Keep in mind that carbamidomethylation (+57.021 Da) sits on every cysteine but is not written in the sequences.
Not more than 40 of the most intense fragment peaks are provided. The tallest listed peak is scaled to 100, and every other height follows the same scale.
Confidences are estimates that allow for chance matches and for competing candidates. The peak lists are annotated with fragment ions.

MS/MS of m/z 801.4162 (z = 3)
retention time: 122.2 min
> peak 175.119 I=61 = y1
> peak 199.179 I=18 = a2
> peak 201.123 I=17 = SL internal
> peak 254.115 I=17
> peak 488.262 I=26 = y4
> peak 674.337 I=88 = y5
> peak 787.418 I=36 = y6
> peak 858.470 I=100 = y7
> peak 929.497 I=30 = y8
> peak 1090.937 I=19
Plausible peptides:
#1 IIDEVGVFTDPSSLAALWNAQR (prob. 0.90)
Mods: none
Molecular formula: C108H168N28O34
Mass error: -0.4 ppm
Explained intensity: 91%
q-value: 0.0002
Precursor neutral mass: 2401.227 Da

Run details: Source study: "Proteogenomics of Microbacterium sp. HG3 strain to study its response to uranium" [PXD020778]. The sample material stems from Microbacterium sp. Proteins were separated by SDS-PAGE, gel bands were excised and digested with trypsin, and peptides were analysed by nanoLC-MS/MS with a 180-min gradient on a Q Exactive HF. Recorded for this sample: strain: HG3. Peptides were generated by digestion with trypsin. Acquisition instrument: Q Exactive HF.